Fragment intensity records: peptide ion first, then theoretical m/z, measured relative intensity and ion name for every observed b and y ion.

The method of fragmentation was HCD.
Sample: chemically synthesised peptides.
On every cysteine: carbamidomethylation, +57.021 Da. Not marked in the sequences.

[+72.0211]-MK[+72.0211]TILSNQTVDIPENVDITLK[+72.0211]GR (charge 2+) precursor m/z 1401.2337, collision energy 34
175.119: 0.11 <y1>,
204.069: 0.02 <b1>,
232.140: 0.20 <y2>,
404.185: 0.35 <b2>,
432.257: 0.14 <y3>,
505.233: 0.32 <b3>,
545.341: 0.06 <y4>,
618.317: 0.14 <b4>,
646.388: 0.22 <y5>,
731.401: 0.13 <b5>,
759.472: 0.25 <y6>,
818.433: 0.07 <b6>,
874.499: 0.12 <y7>,
973.568: 0.05 <y8>,
1060.534: 0.08 <b8>,
1087.611: 0.10 <y9>,
1216.653: 0.04 <y10>,
1313.706: 1.00 <y11>,
1426.790: 0.16 <y12>,
1541.817: 0.18 <y13>,
1640.885: 0.03 <y14>,
1741.933: 0.05 <y15>

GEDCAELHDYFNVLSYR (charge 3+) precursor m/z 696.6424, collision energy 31
175.119: 0.70 <y1>,
187.071: 0.78 <b2>,
213.111: 0.05 <y3++>,
269.653: 0.02 <y4++>,
302.098: 0.18 <b3>,
338.182: 0.14 <y2>,
425.214: 0.68 <y3>,
462.129: 0.01 <b4>,
533.166: 0.01 <b5>,
538.298: 1.00 <y4>,
595.725: 0.03 <b10++>,
637.367: 0.36 <y5>,
657.317: 0.26 <y10++>,
669.259: 0.02 <b11++>,
713.859: 0.09 <y11++>,
726.280: 0.12 <b12++>,
751.410: 0.38 <y6>,
775.293: 0.01 <b7>,
778.381: 0.06 <y12++>,
813.899: 0.19 <y13++>,
832.357: 0.01 <b14++>,
893.914: 0.19 <y14++>,
898.478: 0.26 <y7>,
951.428: 0.45 <y15++>,
1027.379: 0.01 <b9>,
1061.542: 0.13 <y8>,
1176.568: 0.35 <y9>,
1190.442: 0.03 <b10>,
1313.627: 0.17 <y10>,
1337.510: 0.01 <b11>,
1426.711: 0.03 <y11>,
1451.553: 0.01 <b12>,
1550.622: 0.02 <b13>,
1555.754: 0.01 <y12>

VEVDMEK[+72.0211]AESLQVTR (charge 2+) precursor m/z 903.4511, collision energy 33
175.119: 1.00 <y1>,
229.118: 0.40 <b2>,
276.167: 0.10 <y2>,
375.235: 0.09 <y3>,
503.294: 0.07 <y4>,
703.410: 0.18 <y6>,
832.452: 0.18 <y7>,
903.489: 0.68 <y8>,
1103.605: 0.11 <y9>,
1478.716: 0.07 <y12>

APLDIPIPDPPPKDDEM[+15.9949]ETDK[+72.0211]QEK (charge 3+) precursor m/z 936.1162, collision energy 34
147.113: 0.13 <y1>,
169.097: 0.31 <b2>,
276.155: 0.08 <y2>,
282.181: 0.10 <b3>,
397.208: 0.87 <b4>,
404.214: 0.04 <y3>,
510.292: 0.26 <b5>,
604.330: 0.19 <y4>,
607.345: 0.07 <b6>,
719.357: 0.05 <y5>,
820.405: 0.07 <y6>,
840.867: 0.13 <y13++>,
889.393: 0.35 <y14++>,
932.509: 0.05 <b9>,
937.920: 1.00 <y15++>,
949.447: 0.04 <y7>,
1043.960: 0.04 <y17++>,
1149.028: 0.05 <y19++>,
1225.525: 0.06 <y9>,
1340.552: 0.04 <y10>,
1680.727: 0.07 <y13>,
1874.832: 0.06 <y15>

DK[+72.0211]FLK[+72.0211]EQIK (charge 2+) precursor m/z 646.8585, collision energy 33
147.113: 0.22 <y1>,
260.197: 0.07 <y2>,
316.150: 0.68 <b2>,
388.255: 0.11 <y3>,
415.753: 0.01 <y6++>,
463.219: 0.37 <b3>,
489.287: 0.02 <y7++>,
517.298: 0.25 <y4>,
576.303: 0.06 <b4>,
589.345: 0.01 <y8++>,
717.414: 0.56 <y5>,
776.419: 0.02 <b5>,
830.498: 0.61 <y6>,
905.461: 0.01 <b6>,
977.567: 1.00 <y7>

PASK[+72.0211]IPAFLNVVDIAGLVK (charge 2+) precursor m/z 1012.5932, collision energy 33
147.113: 0.03 <y1>,
169.097: 0.15 <b2>,
246.181: 0.04 <y2>,
256.129: 0.13 <b3>,
359.265: 0.01 <y3>,
416.287: 0.06 <y4>,
456.245: 1.00 <b4>,
487.324: 0.07 <y5>,
499.289: 0.01 <b9++>,
556.311: 0.01 <b10++>,
569.329: 0.34 <b5>,
600.408: 0.12 <y6>,
605.845: 0.03 <b11++>,
655.379: 0.01 <b12++>,
666.382: 0.01 <b6>,
715.435: 0.11 <y7>,
728.432: 0.01 <y14++>,
737.419: 0.02 <b7>,
814.503: 0.08 <y8>,
884.488: 0.03 <b8>,
913.572: 0.04 <y9>,
997.572: 0.01 <b9>,
1027.615: 0.07 <y10>,
1111.615: 0.01 <b10>,
1140.699: 0.06 <y11>,
1210.683: 0.06 <b11>,
1287.767: 0.04 <y12>,
1309.751: 0.04 <b12>,
1358.804: 0.02 <y13>,
1455.857: 0.83 <y14>,
1568.941: 0.06 <y15>

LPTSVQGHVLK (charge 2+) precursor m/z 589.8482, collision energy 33
147.113: 0.35 <y1>,
211.144: 0.20 <b2>,
260.197: 0.19 <y2>,
312.192: 0.07 <b3>,
359.265: 0.09 <y3>,
410.719: 0.10 <b8++>,
434.256: 0.04 <y8++>,
460.253: 0.08 <b9++>,
484.780: 0.11 <y9++>,
496.324: 0.08 <y4>,
498.292: 0.07 <b5>,
533.306: 1.00 <y10++>,
553.346: 0.24 <y5>,
681.404: 0.29 <y6>,
780.473: 0.21 <y7>,
820.431: 0.07 <b8>,
867.505: 0.65 <y8>,
919.500: 0.17 <b9>,
968.552: 0.79 <y9>,
1032.584: 0.06 <b10>,
1065.605: 0.19 <y10>

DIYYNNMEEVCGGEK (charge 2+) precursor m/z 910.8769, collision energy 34
147.113: 0.19 <y1>,
229.118: 0.95 <b2>,
276.155: 0.07 <y2>,
333.177: 0.14 <y3>,
390.198: 0.54 <y4>,
392.182: 0.38 <b3>,
550.229: 1.00 <y5>,
649.297: 0.53 <y6>,
778.340: 0.55 <y7>,
907.383: 0.72 <y8>,
1038.423: 0.45 <y9>,
1152.466: 0.44 <y10>,
1266.509: 0.71 <y11>,
1429.572: 0.35 <y12>,
1592.636: 0.08 <y13>